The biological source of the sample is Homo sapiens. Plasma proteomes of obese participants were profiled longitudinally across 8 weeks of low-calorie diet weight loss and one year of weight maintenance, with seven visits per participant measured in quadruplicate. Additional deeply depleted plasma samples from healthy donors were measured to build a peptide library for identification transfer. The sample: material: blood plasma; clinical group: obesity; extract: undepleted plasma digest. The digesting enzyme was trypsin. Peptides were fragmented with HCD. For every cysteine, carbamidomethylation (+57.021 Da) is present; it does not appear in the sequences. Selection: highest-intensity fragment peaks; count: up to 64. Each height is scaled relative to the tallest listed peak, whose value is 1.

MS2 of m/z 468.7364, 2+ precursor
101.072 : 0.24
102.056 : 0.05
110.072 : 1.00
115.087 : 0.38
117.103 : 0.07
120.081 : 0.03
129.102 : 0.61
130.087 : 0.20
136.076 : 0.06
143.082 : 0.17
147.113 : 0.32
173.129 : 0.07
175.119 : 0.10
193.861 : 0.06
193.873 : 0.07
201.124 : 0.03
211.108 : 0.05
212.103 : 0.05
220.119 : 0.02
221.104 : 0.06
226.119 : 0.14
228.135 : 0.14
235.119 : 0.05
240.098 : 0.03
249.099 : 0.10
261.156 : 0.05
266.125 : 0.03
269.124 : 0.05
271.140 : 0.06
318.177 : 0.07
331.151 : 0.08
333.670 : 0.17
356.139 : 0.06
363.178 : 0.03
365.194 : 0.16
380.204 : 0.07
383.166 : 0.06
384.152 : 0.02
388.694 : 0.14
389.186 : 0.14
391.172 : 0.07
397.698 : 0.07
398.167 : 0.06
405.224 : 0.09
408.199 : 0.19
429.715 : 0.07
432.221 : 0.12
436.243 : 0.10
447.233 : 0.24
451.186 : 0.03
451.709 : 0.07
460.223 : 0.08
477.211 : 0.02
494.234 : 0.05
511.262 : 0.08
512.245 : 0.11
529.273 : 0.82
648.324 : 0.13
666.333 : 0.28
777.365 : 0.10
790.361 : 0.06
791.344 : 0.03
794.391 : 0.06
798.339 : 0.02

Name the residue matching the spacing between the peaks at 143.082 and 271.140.
They sit 128.058 apart, and that matches glutamine (Q) (residue mass 128.059).

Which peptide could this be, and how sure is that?
[+43.0058]-VQHPNGNK
Estimated probability: 99%

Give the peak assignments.
mz,ion
110.072,Imm-H
529.273,y5
129.102,y1-H2O
115.087,a1
147.113,y1
666.333,y6
101.072,Imm-Q
130.087,y1-NH3
408.199,b3
333.670,y6^2
143.082,b1
389.186,y7-NH3^2
432.221,y4
512.245,y5-NH3
777.365,y7-NH3
460.223,parent-NH3^2
397.698,y7^2
380.204,a3
391.172,b3-NH3
318.177,y3
271.140,b2
790.361,b7
383.166,internal PNGN
794.391,y7
261.156,y2
269.124,internal PNG
212.103,internal PN
235.119,internal HP
266.125,internal QH
363.178,internal QHP

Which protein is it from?
Immunoglobulin heavy constant mu (IGHM, P01871), residues 90 to 97 (shared; other genes: 1).